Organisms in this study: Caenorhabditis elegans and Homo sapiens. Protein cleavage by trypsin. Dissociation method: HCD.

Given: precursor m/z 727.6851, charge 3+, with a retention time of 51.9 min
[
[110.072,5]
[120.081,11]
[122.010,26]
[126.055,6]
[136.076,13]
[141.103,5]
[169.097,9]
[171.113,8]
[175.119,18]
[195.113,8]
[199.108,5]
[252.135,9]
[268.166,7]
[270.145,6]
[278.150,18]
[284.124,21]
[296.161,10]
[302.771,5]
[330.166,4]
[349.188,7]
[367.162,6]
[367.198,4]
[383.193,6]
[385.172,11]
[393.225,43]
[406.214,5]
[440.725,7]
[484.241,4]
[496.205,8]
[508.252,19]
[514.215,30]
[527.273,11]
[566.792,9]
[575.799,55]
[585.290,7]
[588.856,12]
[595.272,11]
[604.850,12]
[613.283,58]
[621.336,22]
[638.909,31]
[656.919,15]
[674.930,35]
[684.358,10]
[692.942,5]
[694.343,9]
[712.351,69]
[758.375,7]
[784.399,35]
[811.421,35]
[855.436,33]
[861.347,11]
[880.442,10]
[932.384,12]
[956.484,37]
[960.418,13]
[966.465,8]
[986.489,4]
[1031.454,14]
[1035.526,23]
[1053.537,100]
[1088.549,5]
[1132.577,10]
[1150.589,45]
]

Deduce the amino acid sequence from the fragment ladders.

The neutral mass of the precursor (m/z 727.6851, 3+) is 2180.033 Da.

Series: y; read from: C-terminus; start: water plus a proton (19.018):
y1 175.119: +156.101 = R
y3 393.225: +218.106 = a gap that may be A + F (this step gives no order)
y4 508.252: +115.027 = D
y5 621.336: +113.084 = L/I
y6 784.399: +163.063 = Y
y7 855.436: +71.037 = A
y8 956.484: +101.048 = T
y9 1053.537: +97.053 = P
y10 1150.589: +97.052 = P
From the last y ion up to MH+: 1030.45 = a gap of unknown composition

b series, N-terminal end first, starting from the mass of a proton (1.007):
b? 268.166: +267.159 = a gap of unknown composition
b? 383.193: +115.027 = D
b? 484.241: +101.048 = T
b? 613.283: +129.042 = E
b? 712.351: +99.068 = V
b? 811.421: +99.070 = V
b? 960.418: +148.997 = C(+45.99)
b? 1031.454: +71.036 = A

So far the sequence reads <gap 267.159>DTEVVC(+45.99)APPTAYLD<gap 218.106>R, with masses in place of the unread parts. Each L may be isoleucine.

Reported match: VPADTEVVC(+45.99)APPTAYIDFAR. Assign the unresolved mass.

267.159: VPA, 267.158 by calculation
218.106: FA, 218.106 by calculation
Total: 2180.028 Da calculated, 2180.033 Da from the precursor.

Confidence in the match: very high
Explained peaks:
y9: 1053.54
b7: 712.35
b6: 613.28
y10(2+): 575.80
y10: 1150.59
y3: 393.23
y8: 956.48
y6: 784.40
b8: 811.42
y7: 855.44
internal PADTE: 514.22
y9-18: 1035.53
y5: 621.34
internal PAD: 284.12
y4: 508.25
y1: 175.12
internal PPT-18: 278.15
b10: 1031.45
b9: 960.42
imm(Y): 136.08
internal PADT: 385.17
y9(2+): 527.27
b6-18: 595.27
imm(F): 120.08
a7: 684.36
y10-18: 1132.58
internal PPT: 296.16
b7-18: 694.34
y10-18(2+): 566.79
internal PTA-18: 252.14
internal PA: 169.10
internal PT-28: 171.11
internal PP: 195.11
a6: 585.29
b3: 268.17
internal PTA: 270.15
b4: 383.19
internal PT: 199.11
internal PA-28: 141.10
internal APPT: 367.20
internal TEV: 330.17
b5: 484.24